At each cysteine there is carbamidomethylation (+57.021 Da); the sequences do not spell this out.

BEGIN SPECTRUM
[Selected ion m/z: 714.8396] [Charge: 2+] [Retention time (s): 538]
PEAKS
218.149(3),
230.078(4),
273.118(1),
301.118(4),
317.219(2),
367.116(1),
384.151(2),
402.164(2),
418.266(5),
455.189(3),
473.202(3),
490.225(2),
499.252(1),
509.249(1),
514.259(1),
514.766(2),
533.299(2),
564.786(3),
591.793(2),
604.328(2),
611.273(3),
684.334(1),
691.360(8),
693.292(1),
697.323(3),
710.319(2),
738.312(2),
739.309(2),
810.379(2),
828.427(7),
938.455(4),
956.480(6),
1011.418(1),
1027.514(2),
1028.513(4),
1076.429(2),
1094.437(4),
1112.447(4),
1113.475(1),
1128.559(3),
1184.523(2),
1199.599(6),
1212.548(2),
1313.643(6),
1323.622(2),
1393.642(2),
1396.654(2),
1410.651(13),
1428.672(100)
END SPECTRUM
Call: DNATAQHSADTVAK - 99%
Modifications: none
Elemental formula: C57H93N19O24
Precursor mass error: +0.4 ppm
Matched intensity: 79%
Protein match: DNA gyrase subunit B (gyrB, Q57FP6)
Protein positions: 632-645
Protein's organism: Brucella abortus
Observed mass: 1427.665 Da
Peak annotations: 218.149 is y2, 230.078 is b2, 273.118 is a3, 301.118 is b3, 317.219 is y3, 384.151 is b4-18, 402.164 is b4, 418.266 is y4, 455.189 is b5-18, 473.202 is b5, 514.259 is y10^2, 533.299 is y5, 564.786 is y11^2, 591.793 is y12-17^2, 604.328 is y6, 691.360 is y7, 710.319 is a7, 738.312 is b7, 828.427 is y8, 938.455 is y9-18, 956.480 is y9, 1011.418 is b10, 1027.514 is y10, 1094.437 is b11-18, 1112.447 is b11, 1128.559 is y11, 1199.599 is y12, 1313.643 is y13, 1428.672 is precursor

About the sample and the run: The sample was taken from Brucella abortus. Sample details: material: cell lysate; extract: Strep-tag affinity pull-down of MpcA (MagStrep XT beads). Peptides were generated by digestion with trypsin. Source instrument: timsTOF Pro.